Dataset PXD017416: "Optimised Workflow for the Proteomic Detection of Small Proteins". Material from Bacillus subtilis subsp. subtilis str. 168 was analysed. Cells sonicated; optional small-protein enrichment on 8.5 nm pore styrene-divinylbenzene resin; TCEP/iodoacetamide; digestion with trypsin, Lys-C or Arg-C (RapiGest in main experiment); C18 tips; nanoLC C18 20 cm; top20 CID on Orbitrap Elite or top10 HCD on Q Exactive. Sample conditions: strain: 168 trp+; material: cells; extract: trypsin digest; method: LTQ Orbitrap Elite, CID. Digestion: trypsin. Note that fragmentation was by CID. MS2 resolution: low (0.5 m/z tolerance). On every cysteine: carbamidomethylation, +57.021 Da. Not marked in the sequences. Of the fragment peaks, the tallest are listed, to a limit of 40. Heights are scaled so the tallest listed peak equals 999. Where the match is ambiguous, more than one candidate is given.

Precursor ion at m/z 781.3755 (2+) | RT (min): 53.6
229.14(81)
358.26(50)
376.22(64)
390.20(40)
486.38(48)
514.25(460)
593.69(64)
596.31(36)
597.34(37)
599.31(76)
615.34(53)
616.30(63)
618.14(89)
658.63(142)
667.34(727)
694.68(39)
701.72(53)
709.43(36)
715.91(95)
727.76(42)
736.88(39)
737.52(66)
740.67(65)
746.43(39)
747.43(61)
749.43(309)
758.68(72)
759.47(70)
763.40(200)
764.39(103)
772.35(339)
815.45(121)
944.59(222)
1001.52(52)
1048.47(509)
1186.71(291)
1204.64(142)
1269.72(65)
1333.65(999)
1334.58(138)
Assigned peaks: y2 at 229.14, y3 at 376.22, y6 at 618.14, y7 at 747.43, y10 at 1048.47, y11 at 1204.64, y14^2 at 709.43, b6 at 514.25, b9 at 815.45, b10 at 944.59, b11 at 1001.52, b13 at 1186.71, b14 at 1333.65, b14^2 at 667.34, b15^2 at 715.91, p-H2O^2 at 772.35, b14 M+1 at 1334.58
Possible peptides:
#1 SGGGVRPGFEGGQM(+15.99)PL, probability 99%
PTMs: oxidation on M14
Formula: C66H104N20O22S
Backbone bonds with an ion: 9 of 15
Protein: Large ribosomal subunit protein uL15 (rplO, P19946)
Location: 42-57
Organism: Bacillus subtilis
Observed mass: 1560.736 Da
Peptide ends: one end was not made by the enzyme
Stretches of unproven order: S1-G2, G3-V5, P7-F9, G12-Q13